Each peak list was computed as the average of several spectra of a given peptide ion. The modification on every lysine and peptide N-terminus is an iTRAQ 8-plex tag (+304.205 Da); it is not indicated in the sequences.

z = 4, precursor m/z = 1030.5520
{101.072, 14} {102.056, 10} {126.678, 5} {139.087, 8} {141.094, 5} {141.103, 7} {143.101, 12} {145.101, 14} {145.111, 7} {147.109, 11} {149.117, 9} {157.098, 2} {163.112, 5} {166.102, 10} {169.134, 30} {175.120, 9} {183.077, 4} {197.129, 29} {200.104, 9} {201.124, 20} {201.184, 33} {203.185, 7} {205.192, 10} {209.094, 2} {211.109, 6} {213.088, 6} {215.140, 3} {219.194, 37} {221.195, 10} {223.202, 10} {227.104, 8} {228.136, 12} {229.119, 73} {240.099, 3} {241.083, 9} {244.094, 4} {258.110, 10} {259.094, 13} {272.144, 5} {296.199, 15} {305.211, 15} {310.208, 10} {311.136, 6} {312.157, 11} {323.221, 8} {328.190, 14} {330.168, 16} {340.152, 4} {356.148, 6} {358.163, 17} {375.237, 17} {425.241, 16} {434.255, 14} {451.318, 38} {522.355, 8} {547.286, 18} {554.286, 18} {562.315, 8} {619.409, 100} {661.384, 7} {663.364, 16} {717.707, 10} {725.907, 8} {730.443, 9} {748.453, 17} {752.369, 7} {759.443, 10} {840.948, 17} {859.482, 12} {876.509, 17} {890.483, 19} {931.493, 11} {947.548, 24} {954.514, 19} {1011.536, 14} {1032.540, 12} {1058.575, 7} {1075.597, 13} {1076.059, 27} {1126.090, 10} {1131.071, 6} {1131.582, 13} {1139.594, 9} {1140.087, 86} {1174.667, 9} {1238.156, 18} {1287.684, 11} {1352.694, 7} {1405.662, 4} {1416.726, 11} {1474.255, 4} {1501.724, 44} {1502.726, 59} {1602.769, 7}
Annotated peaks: y3 619.409 | b14++ 1140.087 | y1 451.318 | b13++ 1076.059 | y6 947.548 | b11++ 954.514 | b10++ 890.483 | int PVVEE 554.286 | b16++ 1238.156 | b9++ 840.948 | int VEE 358.163 | y4 748.453 | y5 876.509 | b3 663.364 | int PVVE 425.241 | int TEV 330.168 | cleaved tag 305.211 | int PVV 296.199 | int VVE 328.190 | imm Q 101.072 | b12++ 1011.536 | b1 434.255 | b14-NH3++ 1131.582 | y7 1075.597 | y5-NH3 859.482 | b19++ 1416.726 | int TEV-H2O 312.157 | b17++ 1287.684 | imm E 102.056 | y3++ 310.208 | y8 1174.667 | y4-H2O 730.443 | y2 522.355 | b7++ 725.907 | b2 562.315 | y7-NH3 1058.575 | b6++ 661.384 | b14-H2O++ 1131.071 | int VEE-H2O 340.152
Match: EQTPEKETEVQNEQPVVEEIVQAQEPAK 99%
Elemental formula: C157[13C]21H292N45[15N]3O62 | Monoisotopic mass: 4118.1787 Da | Matched intensity: 50% | Cleavages seen: 22 of 27 | Residues the ladder does not order: P4-K6, T8-E9, P15-V16

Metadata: Sample organism: Escherichia coli. Fragmentation by HCD.